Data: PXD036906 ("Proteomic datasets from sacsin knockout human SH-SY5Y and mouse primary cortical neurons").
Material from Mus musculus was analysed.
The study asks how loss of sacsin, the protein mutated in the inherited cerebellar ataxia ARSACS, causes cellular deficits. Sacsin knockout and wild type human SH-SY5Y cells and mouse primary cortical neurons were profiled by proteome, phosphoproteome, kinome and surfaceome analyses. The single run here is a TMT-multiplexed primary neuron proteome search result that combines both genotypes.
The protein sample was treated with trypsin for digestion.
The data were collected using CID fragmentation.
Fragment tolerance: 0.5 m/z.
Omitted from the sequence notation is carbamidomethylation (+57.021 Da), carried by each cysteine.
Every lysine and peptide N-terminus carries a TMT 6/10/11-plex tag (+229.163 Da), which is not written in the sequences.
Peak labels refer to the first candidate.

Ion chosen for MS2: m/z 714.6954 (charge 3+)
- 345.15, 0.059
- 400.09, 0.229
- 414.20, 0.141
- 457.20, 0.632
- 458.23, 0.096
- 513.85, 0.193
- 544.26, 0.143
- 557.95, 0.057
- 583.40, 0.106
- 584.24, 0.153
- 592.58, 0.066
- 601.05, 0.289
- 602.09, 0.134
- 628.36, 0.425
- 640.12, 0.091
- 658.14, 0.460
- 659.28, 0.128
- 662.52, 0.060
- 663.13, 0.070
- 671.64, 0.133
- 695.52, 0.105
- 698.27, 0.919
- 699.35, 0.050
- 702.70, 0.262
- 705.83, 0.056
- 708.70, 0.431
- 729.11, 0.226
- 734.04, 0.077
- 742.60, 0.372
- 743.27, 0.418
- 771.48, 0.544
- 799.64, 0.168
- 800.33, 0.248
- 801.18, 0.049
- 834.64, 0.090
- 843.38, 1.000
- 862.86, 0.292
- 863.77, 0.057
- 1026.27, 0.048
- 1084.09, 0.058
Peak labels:
m/z 400.09: y3
m/z 414.20: b2
m/z 457.20: y4
m/z 458.23: y4 iso1
m/z 513.85: b9++
m/z 544.26: y5
m/z 592.58: b11++
m/z 601.05: y6
m/z 602.09: y6 iso1
m/z 628.36: b12++
m/z 640.12: y7-H2O
m/z 658.14: y7
m/z 659.28: y7 iso1
m/z 671.64: b13++
m/z 698.27: b14-H2O++ or a6
m/z 729.11: y8
m/z 734.04: b15-H2O++
m/z 743.27: b15++
m/z 771.48: b16++
m/z 799.64: b17++
m/z 800.33: y9
m/z 801.18: y9 iso1
m/z 843.38: b18++
m/z 862.86: b19-H2O++
m/z 1026.27: b9
Top candidate: ALPGGTDNASAASAAGGSGPQR
Probability: 90%
Molecular formula: C84[13C]4H145N28[15N]O33 | Calculated monoisotopic mass: 2141.0664 Da | Precursor mass error: -1.0 ppm | Share of listed intensity explained: 78% | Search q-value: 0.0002 | Protein match: Neuronal pentraxin receptor (Nptxr, Q99J85) | Protein positions: 35-56 | Observed mass: 2141.064 Da